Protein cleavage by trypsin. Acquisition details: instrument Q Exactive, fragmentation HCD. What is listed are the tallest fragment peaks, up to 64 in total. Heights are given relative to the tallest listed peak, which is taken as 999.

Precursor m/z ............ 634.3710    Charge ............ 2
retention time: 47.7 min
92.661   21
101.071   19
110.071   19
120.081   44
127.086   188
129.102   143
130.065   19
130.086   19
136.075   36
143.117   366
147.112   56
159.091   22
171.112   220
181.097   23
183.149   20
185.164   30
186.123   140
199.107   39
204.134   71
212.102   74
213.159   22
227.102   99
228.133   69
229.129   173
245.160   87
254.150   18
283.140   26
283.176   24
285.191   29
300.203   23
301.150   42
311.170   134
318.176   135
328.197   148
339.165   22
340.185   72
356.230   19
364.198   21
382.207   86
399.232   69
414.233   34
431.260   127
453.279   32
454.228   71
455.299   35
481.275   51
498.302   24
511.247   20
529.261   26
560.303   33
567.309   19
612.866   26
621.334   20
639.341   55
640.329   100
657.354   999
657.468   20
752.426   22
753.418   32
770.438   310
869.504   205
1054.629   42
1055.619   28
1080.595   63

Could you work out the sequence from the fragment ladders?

Taking the precursor at m/z 634.3710 with its charge of 2+, we get a neutral mass of 1266.727 Da.

From the C-terminus, the y series, with water plus one proton (19.018) as its origin:
y1 147.112: +128.094 = K
y2 204.134: +57.022 = G
y3 318.176: +114.042 = N
y4 431.260: +113.084 = L/I
y5 560.303: +129.043 = E
y6 657.354: +97.051 = P
y7 770.438: +113.084 = L/I
y8 869.504: +99.066 = V
From the final y ion to the full peptide (MH+): 398.23 = unidentified residues

b series, read from the N-terminus, starting from a proton (1.007):
b2 171.112: +170.105 = a mass that would fit A + V, or G + L/I
b3 228.133: +57.021 = G
b4 399.232: +171.099 = K(+43.01)
b5 498.302: +99.070 = V

Combined: <170.105>GK[Carbamyl]VLPELNGK. These steps give only the mass of each gap. L = Leu or Ile.

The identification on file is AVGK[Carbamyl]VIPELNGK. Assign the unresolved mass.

The gap of 170.105 is AV, calculated 170.106.
Total: 1266.730 Da calculated, 1266.727 Da from the precursor.

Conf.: 90%
Fragment assignments: 129.102: y1-H2O, 130.086: y1-NH3, 143.117: a2, 147.112: y1, 171.112: b2, 185.164: internal-VI-CO, 186.123: y2-H2O, 199.107: internal-PE-CO, 204.134: y2, 213.159: internal-VI, 227.102: internal-PE, 228.133: b3, 229.129: internal-GK[Carbamyl], 301.150: y3-NH3, 318.176: y3, 328.197: internal-VGK[Carbamyl], 340.185: internal-IPE, 382.207: b4-NH3, 399.232: b4, 414.233: y4-NH3, 431.260: y4, 454.228: internal-PELN, 481.275: b5-NH3, 498.302: b5, 511.247: internal-PELNG, 560.303: y5, 639.341: y6-H2O, 640.329: y6-NH3, 657.354: y6, 752.426: y7-H2O, 753.418: y7-NH3, 770.438: y7, 869.504: y8, 1080.595: y10-NH3